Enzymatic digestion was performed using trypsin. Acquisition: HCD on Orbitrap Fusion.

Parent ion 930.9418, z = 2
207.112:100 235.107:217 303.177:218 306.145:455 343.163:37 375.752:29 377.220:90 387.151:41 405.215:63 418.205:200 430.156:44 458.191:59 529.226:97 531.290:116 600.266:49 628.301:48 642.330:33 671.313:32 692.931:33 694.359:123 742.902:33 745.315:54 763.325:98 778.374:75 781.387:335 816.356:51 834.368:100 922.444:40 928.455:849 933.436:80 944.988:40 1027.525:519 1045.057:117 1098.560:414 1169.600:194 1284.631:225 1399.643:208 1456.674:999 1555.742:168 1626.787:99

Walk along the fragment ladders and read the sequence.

Precursor m/z = 930.9418, charge = 2+, neutral mass = 1859.869 Da.

y series, C-terminal end first, starting from the mass of water plus a proton (19.018):
y? 303.177: +284.159 = possibly Q + R (order not shown)
y? 418.205: +115.028 = tentatively D
y? 531.290: +113.085 = L/I
y? 694.359: +163.069 = Y
y? 781.387: +87.028 = S
y? 928.455: +147.068 = F
y? 1027.525: +99.070 = V
y? 1098.560: +71.035 = A
y? 1169.600: +71.040 = A
y? 1284.631: +115.031 = D
y? 1399.643: +115.012 = D
y? 1456.674: +57.031 = G
y? 1555.742: +99.068 = V
y? 1626.787: +71.045 = A
What is left from the last y ion to MH+: 234.09 = possibly A + Y, or F + S (order not shown)

b series | from N-terminus | start H+ (1.007):
b2 235.107: +234.100 = possibly A + Y, or F + S, or H + P (order not shown)
b3 306.145: +71.038 = A
b4 405.215: +99.070 = V
b? 763.325: +358.110 = residues not identified by this step
b? 834.368: +71.043 = A
b? 933.436: +99.068 = V

Sequence with mass gaps: <gap 234.100>AVGDDAAVFSYL<gap 115.028><gap 284.159>. L = Leu or Ile.

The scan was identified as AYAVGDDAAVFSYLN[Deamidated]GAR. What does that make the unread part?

AY accounts for the 234.100 gap (calc. 234.100).
N[Deamidated] accounts for the 115.028 gap (calc. 115.027).
GAR accounts for the 284.159 gap (calc. 284.160).
Whole peptide: calculated 1859.869 Da, measured 1859.869.

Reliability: 99%
Annotated peaks: 207.112: a2, 235.107: b2, 303.177: y3, 306.145: b3, 343.163: internal-AVGD, 377.220: a4, 387.151: internal-VGDD, 405.215: b4, 418.205: y4, 531.290: y5, 694.359: y6, 745.315: b8-H2O, 763.325: b8, 778.374: y15^2, 781.387: y7, 816.356: b9-H2O, 834.368: b9, 928.455: y8, 933.436: b10, 1027.525: y9, 1098.560: y10, 1169.600: y11, 1284.631: y12, 1399.643: y13, 1456.674: y14, 1555.742: y15, 1626.787: y16